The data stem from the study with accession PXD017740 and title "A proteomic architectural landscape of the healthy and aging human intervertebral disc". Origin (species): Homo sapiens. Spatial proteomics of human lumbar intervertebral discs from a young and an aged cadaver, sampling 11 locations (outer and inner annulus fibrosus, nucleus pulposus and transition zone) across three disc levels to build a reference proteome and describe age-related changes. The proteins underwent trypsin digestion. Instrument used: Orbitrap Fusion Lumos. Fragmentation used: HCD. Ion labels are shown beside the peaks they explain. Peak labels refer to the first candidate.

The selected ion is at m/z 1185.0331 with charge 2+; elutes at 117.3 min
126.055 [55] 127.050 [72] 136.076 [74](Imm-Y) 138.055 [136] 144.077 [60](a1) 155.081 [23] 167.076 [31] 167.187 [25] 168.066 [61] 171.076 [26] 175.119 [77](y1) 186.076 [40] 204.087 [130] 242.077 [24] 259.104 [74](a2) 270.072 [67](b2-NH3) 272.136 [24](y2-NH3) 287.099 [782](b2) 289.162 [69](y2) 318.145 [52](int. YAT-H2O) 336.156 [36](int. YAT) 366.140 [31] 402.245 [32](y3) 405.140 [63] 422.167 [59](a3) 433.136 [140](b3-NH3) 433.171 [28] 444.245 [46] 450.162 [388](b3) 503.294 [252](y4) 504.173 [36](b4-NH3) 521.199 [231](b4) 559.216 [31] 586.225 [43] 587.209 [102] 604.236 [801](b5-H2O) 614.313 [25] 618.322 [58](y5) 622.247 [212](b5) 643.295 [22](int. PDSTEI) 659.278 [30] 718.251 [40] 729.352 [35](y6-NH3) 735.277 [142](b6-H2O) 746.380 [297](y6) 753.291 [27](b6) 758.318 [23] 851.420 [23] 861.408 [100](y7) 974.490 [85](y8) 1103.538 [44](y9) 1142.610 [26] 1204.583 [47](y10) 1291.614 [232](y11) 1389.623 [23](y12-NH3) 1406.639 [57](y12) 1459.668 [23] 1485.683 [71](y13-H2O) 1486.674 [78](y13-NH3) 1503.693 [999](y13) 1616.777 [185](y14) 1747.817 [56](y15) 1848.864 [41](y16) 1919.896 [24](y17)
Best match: (+57.02)-NDYATMLPDSTEIDQDTINR
P(correct): 0.75
Other contenders: none
Neutral mass: 2368.052 Da